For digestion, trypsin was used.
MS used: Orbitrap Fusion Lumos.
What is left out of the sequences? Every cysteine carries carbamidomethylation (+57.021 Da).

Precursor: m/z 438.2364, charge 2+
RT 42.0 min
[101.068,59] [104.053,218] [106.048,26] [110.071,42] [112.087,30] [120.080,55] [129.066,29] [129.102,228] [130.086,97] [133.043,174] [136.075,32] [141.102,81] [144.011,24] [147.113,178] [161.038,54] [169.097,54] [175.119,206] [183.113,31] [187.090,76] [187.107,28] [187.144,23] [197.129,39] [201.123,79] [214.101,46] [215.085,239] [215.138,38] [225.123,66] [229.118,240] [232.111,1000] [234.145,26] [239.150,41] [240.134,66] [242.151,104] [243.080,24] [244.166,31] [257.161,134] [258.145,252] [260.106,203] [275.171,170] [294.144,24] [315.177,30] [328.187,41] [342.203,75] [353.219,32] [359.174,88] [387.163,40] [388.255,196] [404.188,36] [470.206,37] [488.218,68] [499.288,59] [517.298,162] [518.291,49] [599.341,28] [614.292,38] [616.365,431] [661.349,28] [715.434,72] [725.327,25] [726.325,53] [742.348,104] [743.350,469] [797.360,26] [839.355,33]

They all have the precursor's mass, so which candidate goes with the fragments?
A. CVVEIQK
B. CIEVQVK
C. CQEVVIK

Choose A, CVVEIQK.

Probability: 99%
Fragment annotation: y_1-H2O = 129.102; y_1-NH3 = 130.086; a_1 = 133.043; y_1 = 147.113; VE-CO internal = 201.123; VE internal = 229.118; a_2 = 232.111; IQ internal = 242.151; y_2-H2O = 257.161; y_2-NH3 = 258.145; b_2 = 260.106; y_2 = 275.171; VVE internal = 328.187; VEI internal = 342.203; b_3 = 359.174; y_3 = 388.255; b_4-H2O = 470.206; b_4 = 488.218; y_4-H2O = 499.288; y_4 = 517.298; y_5-NH3 = 599.341; y_5 = 616.365; y_6 = 715.434